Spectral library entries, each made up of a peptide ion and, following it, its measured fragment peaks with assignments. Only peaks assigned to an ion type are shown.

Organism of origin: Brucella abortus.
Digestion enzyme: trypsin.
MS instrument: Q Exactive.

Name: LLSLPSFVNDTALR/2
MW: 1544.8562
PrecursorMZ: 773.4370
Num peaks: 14
120.081 6 Imm-F
175.119 5 y1
199.181 25 a2
227.176 24 b2
286.177 4 internal TAL
296.197 35 b3-H2O
314.208 26 b3
460.289 6 y4
560.294 12 y10++
788.437 5 y7
935.490 7 y8
1022.516 7 y9
1102.550 5 y10-NH3
1119.583 100 y10
Posterior probability: 99%

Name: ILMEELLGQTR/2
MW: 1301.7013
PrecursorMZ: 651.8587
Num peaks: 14
175.120 15 y1
199.181 52 a2
227.176 37 b2
233.098 5 internal ME-CO
261.091 9 internal ME
390.134 6 internal MEE
444.224 5 y4-NH3
461.247 56 y4
574.331 45 y5
687.417 24 y6
816.462 41 y7
945.507 52 y8
1076.545 100 y9
1189.621 14 y10
Posterior probability: 99%

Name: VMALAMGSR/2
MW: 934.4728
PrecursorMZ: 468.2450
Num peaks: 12
158.093 6 y1-NH3
175.119 27 y1
203.122 55 a2
231.118 29 b2
256.166 5 internal ALA
302.152 17 b3
319.171 5 y3
450.215 7 y4
521.252 35 y5
634.334 26 y6
705.373 100 y7
836.410 21 y8
Posterior probability: 99%

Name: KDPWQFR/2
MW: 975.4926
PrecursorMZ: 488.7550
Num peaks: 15
120.081 7 Imm-F
158.093 2 y1-NH3
175.120 15 y1
226.119 13 b2-H2O
227.103 5 b2-NH3
256.146 4 internal PW-CO
284.139 6 internal PW
367.193 18 y5++
412.197 6 internal PWQ
450.247 10 y3
480.242 16 p-NH3++
636.327 18 y4
716.358 5 y5-NH3
733.379 100 y5
848.404 11 y6
Posterior probability: 99%

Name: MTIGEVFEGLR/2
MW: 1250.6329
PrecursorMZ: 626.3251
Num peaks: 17
120.081 5 Imm-F
171.113 3 internal IG
175.120 9 y1
205.101 20 a2
233.096 19 b2
272.160 3 internal TIG
286.140 2 internal GEV
328.168 2 b3-H2O
345.225 14 y3
474.272 5 y4
621.336 29 y5
720.404 30 y6
849.450 18 y7
889.444 2 y8-NH3
906.470 100 y8
1019.553 51 y9
1120.601 13 y10
Posterior probability: 99%